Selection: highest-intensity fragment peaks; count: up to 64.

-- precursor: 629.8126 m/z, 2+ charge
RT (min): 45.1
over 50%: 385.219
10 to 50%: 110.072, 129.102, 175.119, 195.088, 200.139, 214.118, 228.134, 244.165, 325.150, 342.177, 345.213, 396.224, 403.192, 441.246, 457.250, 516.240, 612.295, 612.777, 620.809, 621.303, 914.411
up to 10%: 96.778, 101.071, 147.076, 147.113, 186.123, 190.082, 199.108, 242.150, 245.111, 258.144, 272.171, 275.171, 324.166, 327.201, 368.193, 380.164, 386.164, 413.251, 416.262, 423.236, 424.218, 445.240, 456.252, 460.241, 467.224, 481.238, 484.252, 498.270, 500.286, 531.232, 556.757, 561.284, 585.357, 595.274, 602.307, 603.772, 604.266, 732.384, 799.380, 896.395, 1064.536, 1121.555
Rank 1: HGGGAFSGKDPTK [secure, 99%]
Elemental formula: C54H83N17O18
Calculated monoisotopic mass: 1257.6102 Da
Share of listed intensity explained: 31%
Observed mass: 1257.611 Da
Residues whose order the peaks leave open: G3-A5, S7-K9, P11-T12
Ion assignments:
147.113,y_1
345.213,y_3
460.241,y_4
732.384,y_7
1064.536,y_11
1121.555,y_12
561.284,y_12 2+
195.088,b_2
380.164,b_5
799.380,b_9
914.411,b_10
556.757,b_12 2+
129.102,y_1-H2O
327.201,y_3-H2O
896.395,b_10-H2O
620.809,precursor-H2O 2+
621.303,precursor-NH3 2+
110.072,Imm-H

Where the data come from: Conditions of this sample: organism: Synechococcus; treatment: cyanophage infection. Protein digestion was performed with trypsin. Acquisition details: instrument Q Exactive, fragmentation HCD.